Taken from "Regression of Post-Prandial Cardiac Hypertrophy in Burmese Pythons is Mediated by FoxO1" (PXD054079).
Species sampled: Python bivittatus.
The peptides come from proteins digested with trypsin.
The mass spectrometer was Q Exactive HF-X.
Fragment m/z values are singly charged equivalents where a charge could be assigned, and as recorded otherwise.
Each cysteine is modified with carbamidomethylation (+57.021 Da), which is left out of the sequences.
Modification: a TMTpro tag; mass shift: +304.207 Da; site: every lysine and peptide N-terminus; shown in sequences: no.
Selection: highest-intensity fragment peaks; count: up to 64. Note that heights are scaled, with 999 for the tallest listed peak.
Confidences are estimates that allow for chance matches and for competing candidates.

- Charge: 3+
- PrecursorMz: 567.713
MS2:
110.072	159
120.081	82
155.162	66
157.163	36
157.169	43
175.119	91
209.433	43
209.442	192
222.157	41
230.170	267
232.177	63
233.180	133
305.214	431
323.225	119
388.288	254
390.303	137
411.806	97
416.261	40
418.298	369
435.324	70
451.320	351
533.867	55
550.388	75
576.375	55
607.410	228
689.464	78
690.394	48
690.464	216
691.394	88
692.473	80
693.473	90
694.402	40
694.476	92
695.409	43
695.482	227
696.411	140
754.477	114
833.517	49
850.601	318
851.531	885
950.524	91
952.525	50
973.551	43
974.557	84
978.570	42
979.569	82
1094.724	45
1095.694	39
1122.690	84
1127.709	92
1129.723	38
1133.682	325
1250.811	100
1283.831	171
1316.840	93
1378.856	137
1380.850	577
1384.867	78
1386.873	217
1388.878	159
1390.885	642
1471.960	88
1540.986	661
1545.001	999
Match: LKPFGVK
Confidence: 0.99
Theoretical neutral mass: 1700.1170 Da
Backbone bonds with an ion: 6 of 6
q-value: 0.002
From protein: Glyoxylate reductase/hydroxypyruvate reductase (GRHPR, A0A9F5N4I6)
Residues: 152-158
Protein's organism: Python bivittatus
Order not fixed by the main ion series: none
Annotation:
* 851.531 = y5
* 305.214 = whole tag
* 418.298 = b1
* 451.320 = y1
* 850.601 = b2
* 607.410 = y3
* 1283.831 = y6
* 390.303 = a1
* 754.477 = y4
* 1250.811 = b6
* 120.081 = imm F
* 550.388 = y2
* 576.375 = b5 2+
* 1094.724 = b4